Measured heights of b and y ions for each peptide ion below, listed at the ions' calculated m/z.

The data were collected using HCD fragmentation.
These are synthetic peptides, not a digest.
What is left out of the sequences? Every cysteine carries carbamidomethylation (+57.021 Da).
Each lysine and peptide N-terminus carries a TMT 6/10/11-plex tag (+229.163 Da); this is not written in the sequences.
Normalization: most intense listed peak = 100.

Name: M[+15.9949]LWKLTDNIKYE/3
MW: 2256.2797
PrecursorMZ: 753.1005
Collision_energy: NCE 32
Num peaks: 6
668.382 25 y3
681.896 75 b7^2
884.506 25 y10^2
895.509 100 y5
941.048 25 y11^2
1010.536 25 y6

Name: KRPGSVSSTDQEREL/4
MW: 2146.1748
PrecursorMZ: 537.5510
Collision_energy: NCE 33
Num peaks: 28
132.102 5 y1
328.883 4 b5^3
337.677 3 y5^2
361.906 5 b6^3
372.268 3 b2^2
390.917 21 b7^3
395.190 3 y6^2
417.246 16 y3
419.927 26 b8^3
445.714 4 y7^2
453.610 22 b9^3
491.952 100 b10^3
492.821 3 b5^2
534.639 13 b11^3
542.356 10 b6^2
546.288 35 y4
577.653 3 b12^3
585.872 22 b7^2
629.388 32 b8^2
672.701 6 b14^3
674.347 39 y5
679.911 13 b9^2
737.425 25 b10^2
789.374 31 y6
801.454 3 b11^2
890.421 8 y7
977.453 4 y8
1064.485 2 y9

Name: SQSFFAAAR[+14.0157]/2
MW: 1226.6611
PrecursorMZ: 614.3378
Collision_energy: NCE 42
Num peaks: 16
189.135 100 y1
260.172 5 y2
317.202 25 b1
331.209 5 y3
402.246 10 y4
445.261 20 b2
532.293 45 b3
549.314 8 y5
679.361 74 b4
696.383 8 y6
783.415 12 y7
826.430 46 b5
897.467 36 b6
911.473 7 y8
968.504 17 b7
1039.541 3 b8

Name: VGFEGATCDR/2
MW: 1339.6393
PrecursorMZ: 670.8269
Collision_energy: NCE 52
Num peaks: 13
175.119 100 y1
290.146 10 y2
329.239 27 b1
386.260 33 b2
450.177 5 y3
533.328 23 b3
551.224 2 y4
622.261 2 y5
662.371 13 b4
679.283 6 y6
719.393 18 b5
790.430 3 b6
1012.415 1 y9

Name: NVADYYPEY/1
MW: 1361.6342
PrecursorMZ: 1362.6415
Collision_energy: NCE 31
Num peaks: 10
344.213 14 b1
408.177 5 y3
443.282 16 b2
514.319 12 b3
571.240 2 y4
629.346 100 b4
792.409 63 b5
955.472 42 b6
1052.525 1 b7
1181.568 5 b8